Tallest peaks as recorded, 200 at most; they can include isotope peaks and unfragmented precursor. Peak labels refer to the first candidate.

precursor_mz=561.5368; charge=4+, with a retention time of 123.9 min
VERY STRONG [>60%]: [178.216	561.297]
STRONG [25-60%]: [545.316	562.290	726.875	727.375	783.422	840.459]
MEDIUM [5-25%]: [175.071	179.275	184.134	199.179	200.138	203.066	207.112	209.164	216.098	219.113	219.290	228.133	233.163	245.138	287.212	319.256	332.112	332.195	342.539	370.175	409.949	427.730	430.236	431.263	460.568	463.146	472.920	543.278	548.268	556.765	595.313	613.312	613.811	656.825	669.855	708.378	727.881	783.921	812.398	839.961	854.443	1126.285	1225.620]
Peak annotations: 854.443 is y7+ | 427.730 is y7++ | 556.765 is y9++ +EE | 1225.620 is y10+ +L | 613.312 is y10++ | 669.855 is y11++ +L | 726.875 is y12++ +N | 783.422 is y13++ +I | 839.961 is y14++ +L | 203.066 is b2+ +DS | 175.071 is a2+ | 613.811 is y10++ iso1 | 727.375 is y12++ iso1 | 727.881 is y12++ iso2 | 783.921 is y13++ iso1 | 840.459 is y14++ iso1
Best match: DSFSQLINLLEEKDHEAVR
Confidence in the match: good
Competing matches: n/a
PTMs: none
Precursor mass error: -2.2 ppm
Bonds covered: 8 of 18
Neutral mass: 2242.118 Da
Residues the ladder does not order: D1-S2, F3-Q5, K13-R19

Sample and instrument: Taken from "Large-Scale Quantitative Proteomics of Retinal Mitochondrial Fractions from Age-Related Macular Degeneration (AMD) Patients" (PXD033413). Species of origin: Homo sapiens. Cleavage enzyme: trypsin. The mass spectrometer used for acquisition was Orbitrap Fusion Lumos.